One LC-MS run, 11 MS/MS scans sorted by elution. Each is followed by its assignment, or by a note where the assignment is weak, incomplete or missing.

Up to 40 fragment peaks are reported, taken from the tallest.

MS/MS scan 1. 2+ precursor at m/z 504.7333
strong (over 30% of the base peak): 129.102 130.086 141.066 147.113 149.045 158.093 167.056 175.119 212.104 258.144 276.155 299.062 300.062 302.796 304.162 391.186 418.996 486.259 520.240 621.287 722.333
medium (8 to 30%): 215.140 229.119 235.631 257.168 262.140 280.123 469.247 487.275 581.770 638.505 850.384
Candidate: GTQTTSEER
Confidence in the match: 0.95
Mods: none; Matched intensity: 31%; Order not fixed by the main ion series: G1-T2, S6-E7
Peaks accounted for: 175.12 (y1) | 304.16 (y2) | 520.24 (y4) | 621.29 (y5) | 722.33 (y6) | 850.38 (y7) | 158.09 (y1-NH3) | 141.07 (b2-H2O)

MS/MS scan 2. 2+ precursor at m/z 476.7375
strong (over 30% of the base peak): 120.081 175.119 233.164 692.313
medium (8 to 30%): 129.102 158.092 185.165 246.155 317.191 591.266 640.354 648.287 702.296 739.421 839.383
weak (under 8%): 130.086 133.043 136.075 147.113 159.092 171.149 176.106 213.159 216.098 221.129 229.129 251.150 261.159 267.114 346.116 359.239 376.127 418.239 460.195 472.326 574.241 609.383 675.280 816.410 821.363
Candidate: IFTNC[+57.0215]AAR
Confidence in the match: 0.95
Mods: carbamidomethylation on C5; Matched intensity: 72%; Order not fixed by the main ion series: N4-C5
Peaks accounted for: 175.12 (y1) | 246.16 (y2) | 317.19 (y3) | 591.27 (y5) | 692.31 (y6) | 839.38 (y7) | 261.16 (b2) | 158.09 (y1-NH3) | 229.13 (y2-NH3) | 460.20 (y4-NH3) | 574.24 (y5-NH3) | 675.28 (y6-NH3) | 821.36 (y7-H2O) | 233.16 (a2) | 216.10 (TN internal) | 346.12 (NC[+57.0215]A internal) | 376.13 (TNC[+57.0215] internal) | 120.08 (immonium F) | 133.04 (immonium C(cam))

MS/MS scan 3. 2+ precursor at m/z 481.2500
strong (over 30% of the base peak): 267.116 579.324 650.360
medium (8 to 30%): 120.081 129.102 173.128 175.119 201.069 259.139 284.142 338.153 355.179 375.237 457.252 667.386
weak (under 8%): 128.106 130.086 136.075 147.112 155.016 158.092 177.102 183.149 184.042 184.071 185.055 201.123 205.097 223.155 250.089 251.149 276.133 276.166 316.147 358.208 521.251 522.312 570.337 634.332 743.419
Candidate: no peptide assigned

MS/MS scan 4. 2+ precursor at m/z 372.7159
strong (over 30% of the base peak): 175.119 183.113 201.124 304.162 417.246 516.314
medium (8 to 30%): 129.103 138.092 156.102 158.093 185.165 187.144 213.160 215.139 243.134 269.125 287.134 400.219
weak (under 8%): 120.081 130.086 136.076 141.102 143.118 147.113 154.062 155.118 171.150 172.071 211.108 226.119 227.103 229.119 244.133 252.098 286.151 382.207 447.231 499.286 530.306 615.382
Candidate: unidentified

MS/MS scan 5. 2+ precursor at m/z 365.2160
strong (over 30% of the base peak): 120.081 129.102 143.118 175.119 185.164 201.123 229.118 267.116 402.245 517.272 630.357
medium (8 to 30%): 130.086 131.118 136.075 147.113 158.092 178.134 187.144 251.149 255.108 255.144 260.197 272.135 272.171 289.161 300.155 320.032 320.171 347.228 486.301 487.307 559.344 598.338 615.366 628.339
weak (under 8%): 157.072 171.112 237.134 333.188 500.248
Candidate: VIDLGGR
Confidence in the match: 0.95
Mods: none; Matched intensity: 56%; Order not fixed by the main ion series: none
Peaks accounted for: 175.12 (y1) | 289.16 (y3) | 402.25 (y4) | 517.27 (y5) | 630.36 (y6) | 158.09 (y1-NH3) | 272.14 (y3-NH3) | 500.25 (y5-NH3) | 185.16 (a2) | 143.12 (LG-CO internal) | 171.11 (LG internal) | 201.12 (ID-CO internal) | 229.12 (ID internal)

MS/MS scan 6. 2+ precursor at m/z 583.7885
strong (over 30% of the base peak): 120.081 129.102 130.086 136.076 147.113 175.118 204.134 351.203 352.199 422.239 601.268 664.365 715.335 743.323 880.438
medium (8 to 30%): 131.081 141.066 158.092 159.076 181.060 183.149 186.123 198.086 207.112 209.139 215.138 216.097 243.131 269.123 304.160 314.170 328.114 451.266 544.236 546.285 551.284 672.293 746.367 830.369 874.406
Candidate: none found

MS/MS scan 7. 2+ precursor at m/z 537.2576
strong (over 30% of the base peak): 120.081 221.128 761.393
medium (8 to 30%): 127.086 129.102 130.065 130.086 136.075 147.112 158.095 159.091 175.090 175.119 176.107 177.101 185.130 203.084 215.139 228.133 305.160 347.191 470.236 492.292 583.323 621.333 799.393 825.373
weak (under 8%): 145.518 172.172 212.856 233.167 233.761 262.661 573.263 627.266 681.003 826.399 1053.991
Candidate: not identified

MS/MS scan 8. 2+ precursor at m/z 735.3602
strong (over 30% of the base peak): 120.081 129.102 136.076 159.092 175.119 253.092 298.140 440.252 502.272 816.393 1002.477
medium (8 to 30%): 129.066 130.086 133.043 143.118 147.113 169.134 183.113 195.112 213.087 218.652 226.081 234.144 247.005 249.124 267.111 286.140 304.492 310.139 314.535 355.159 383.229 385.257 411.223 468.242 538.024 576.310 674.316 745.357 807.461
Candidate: no confident match

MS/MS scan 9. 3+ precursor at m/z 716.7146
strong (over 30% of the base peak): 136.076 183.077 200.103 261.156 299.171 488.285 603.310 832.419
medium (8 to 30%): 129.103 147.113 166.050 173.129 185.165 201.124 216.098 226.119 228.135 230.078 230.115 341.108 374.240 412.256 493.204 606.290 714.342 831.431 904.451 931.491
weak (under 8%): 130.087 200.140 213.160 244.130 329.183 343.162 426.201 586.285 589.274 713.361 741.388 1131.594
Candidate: none found
Part of the spectrum fits: AQVINTNYLSLVTQNNLNK/3 at m/z 716.39, with 147.11 (y1) | 200.10 (b2) | 261.16 (y2) | 299.17 (b3) | 374.24 (y3) | 412.26 (b4) | 488.29 (y4) | 741.39 (b7) | 831.43 (y7) | 904.45 (b8)

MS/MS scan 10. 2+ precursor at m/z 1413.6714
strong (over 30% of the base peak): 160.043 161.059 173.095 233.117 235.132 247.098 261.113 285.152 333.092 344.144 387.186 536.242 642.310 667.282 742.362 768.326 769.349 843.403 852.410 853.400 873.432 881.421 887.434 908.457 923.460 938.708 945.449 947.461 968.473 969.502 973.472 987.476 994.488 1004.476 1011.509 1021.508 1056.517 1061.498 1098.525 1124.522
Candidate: no confident match

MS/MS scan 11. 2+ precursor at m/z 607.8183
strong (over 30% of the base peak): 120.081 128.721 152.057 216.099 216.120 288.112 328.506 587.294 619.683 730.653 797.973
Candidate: NSRASAESKHK
Confidence in the match: 0.35
Peaks accounted for: 587.29 (b6)

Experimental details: Species listed for the study: Candida albicans and Proteus mirabilis HI4320. The sample: strain: HI4320; medium: KBM cell culture medium; treatment: none (unconditioned medium); time: 5 h. The protein sample was treated with trypsin for digestion. Spectra were acquired on Q Exactive HF.